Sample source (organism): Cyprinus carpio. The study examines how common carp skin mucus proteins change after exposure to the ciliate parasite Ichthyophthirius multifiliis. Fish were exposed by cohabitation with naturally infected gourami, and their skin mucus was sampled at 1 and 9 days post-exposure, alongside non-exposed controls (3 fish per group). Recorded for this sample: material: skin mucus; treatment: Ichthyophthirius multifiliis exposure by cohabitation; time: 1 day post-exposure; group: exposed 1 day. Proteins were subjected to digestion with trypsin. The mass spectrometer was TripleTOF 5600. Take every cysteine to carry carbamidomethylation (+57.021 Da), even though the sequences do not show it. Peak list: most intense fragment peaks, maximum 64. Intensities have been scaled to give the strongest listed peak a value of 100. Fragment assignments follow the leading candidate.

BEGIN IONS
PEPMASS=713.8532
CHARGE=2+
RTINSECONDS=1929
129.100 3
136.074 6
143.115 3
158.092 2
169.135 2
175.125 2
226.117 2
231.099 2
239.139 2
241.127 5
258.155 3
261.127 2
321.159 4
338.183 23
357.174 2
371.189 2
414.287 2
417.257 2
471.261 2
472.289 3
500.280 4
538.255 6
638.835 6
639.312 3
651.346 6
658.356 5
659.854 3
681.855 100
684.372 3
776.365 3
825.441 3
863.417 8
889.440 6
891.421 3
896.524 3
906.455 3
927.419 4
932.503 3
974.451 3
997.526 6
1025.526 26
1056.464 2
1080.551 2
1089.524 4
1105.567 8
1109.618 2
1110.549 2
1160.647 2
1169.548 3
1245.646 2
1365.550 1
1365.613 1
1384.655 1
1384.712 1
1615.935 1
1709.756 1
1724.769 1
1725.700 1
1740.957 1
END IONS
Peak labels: [(338.183, "y2 +YR"), (538.255, "y4 +AE"), (651.346, "y5 +I"), (927.419, "y7 +M[+15.9949]E"), (1056.464, "y8 +E"), (1169.548, "y9 +L"), (258.155, "b2 +TR"), (500.280, "b4 +LE"), (776.365, "b6 +M[+15.9949]E"), (889.440, "b7 +I"), (1089.524, "b9 +AE"), (158.092, "y1-NH3"), (321.159, "y2-NH3"), (241.127, "b2-NH3"), (825.441, "b7-CH4SO"), (1025.526, "b9-CH4SO"), (472.289, "a4"), (681.855, "p-CH4SO++"), (136.074, "immonium Y")]
Best candidate: TRLEM[+15.9949]EIAEYR [0.99]
Modifications: oxidation on M5
Molecular formula: C60H99N17O21S
Mass error: -0.3 ppm
Intensity explained: 67%
Cleavages seen: 6 of 10
Stretches of unproven order: T1-R2, M5-E6, A8-E9, Y10-R11